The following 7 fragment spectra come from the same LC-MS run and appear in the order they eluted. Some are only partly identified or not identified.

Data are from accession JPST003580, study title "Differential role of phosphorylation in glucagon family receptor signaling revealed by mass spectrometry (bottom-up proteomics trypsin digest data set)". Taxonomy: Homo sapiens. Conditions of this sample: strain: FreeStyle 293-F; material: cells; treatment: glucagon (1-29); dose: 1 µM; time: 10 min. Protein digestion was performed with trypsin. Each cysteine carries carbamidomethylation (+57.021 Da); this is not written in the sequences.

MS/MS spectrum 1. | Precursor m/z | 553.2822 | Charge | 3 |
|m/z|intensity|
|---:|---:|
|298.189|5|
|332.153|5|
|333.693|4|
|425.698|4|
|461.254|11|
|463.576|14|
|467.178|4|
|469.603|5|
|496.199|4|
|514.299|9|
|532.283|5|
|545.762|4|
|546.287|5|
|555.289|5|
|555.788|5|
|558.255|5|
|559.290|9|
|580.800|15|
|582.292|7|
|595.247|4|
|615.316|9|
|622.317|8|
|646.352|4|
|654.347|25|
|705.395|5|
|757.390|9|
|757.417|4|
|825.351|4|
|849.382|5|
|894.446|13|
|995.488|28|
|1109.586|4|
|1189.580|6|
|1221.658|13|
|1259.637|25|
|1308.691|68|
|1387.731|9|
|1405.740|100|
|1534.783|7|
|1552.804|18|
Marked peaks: no assignments
ID: no peptide assigned

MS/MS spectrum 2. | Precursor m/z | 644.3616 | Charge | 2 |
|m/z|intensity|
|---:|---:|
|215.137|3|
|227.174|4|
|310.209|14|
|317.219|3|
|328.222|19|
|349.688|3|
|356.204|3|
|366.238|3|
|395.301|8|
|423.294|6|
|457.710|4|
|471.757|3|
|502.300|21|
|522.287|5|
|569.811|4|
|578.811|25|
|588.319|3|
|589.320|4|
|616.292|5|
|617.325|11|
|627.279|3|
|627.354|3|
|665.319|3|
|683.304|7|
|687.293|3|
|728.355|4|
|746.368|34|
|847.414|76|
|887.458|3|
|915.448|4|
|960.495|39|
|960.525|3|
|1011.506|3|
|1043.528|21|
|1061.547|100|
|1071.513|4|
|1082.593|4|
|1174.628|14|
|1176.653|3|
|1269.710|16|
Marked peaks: 215.137 int LT, 227.174 b2, 310.209 b3-H2O, 328.222 b3, 423.294 b4-H2O, 471.757 y9-H2O^2+, 522.287 y10-H2O^2+, 578.811 y11-H2O^2+, 728.355 y7-H2O, 746.368 y7, 847.414 y8, 960.525 y9, 1043.528 y10-H2O, 1061.547 y10, 1174.628 y11
ID: LLTLTQSAQGQK
Match probability: 30%
Could also be: LLTTLQSAQGQK [25%]
These differ by one swap of neighbours.

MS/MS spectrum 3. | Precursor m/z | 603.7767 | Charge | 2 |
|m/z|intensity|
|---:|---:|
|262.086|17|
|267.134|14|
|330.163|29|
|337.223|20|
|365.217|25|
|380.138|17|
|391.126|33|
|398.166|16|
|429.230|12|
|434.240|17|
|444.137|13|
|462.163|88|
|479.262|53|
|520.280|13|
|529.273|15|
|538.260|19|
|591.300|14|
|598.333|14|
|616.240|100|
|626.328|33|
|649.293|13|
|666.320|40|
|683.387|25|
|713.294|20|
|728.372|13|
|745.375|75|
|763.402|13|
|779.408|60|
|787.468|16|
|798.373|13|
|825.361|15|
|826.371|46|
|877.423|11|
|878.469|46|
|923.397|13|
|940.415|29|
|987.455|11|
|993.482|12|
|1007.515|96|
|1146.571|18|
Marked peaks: no assignments
ID: no confident match

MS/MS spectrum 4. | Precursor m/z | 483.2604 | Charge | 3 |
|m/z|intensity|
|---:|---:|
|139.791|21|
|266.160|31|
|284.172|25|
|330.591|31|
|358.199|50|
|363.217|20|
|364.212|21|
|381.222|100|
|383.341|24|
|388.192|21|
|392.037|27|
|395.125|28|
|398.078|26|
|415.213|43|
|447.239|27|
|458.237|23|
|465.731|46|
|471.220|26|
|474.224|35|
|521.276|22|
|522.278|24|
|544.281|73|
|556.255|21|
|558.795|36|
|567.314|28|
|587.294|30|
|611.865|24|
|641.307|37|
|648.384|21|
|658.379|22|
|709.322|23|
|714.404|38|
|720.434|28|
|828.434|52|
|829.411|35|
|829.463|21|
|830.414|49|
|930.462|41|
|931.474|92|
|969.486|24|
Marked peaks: no assignments
ID: unknown

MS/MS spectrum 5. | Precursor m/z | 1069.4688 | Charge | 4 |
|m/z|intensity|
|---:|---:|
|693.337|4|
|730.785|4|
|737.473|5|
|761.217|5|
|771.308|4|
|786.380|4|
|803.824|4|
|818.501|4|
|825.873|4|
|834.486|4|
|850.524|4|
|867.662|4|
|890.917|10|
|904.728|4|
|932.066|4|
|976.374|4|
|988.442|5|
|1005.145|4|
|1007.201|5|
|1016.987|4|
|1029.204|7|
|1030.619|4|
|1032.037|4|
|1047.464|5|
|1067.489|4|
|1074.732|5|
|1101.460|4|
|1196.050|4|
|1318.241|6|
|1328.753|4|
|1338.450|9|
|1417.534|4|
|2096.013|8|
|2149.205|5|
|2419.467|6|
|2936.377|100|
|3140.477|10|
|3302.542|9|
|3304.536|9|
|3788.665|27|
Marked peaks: no assignments
ID: no confident match

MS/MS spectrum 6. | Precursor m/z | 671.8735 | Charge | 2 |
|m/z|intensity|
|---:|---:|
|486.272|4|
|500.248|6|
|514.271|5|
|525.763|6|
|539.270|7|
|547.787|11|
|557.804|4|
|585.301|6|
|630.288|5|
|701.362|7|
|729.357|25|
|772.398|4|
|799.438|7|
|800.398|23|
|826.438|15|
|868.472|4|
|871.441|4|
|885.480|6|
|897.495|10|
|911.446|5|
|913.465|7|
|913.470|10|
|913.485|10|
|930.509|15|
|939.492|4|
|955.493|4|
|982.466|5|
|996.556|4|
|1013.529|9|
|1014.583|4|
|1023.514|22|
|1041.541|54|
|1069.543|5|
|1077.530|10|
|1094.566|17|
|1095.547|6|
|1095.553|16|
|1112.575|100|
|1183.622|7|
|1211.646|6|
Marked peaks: no assignments
ID: unknown

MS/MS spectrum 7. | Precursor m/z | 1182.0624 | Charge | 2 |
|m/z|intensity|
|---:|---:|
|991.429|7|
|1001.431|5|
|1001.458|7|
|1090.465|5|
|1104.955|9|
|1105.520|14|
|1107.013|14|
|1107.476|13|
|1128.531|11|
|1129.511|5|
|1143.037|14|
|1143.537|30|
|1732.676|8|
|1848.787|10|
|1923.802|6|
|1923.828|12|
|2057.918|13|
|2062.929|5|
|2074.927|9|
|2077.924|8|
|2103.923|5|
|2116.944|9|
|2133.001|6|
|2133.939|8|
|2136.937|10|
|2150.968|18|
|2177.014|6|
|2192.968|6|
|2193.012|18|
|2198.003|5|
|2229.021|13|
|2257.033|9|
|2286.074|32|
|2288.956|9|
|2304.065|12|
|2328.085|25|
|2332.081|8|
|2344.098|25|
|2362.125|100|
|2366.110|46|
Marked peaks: no assignments
ID: unknown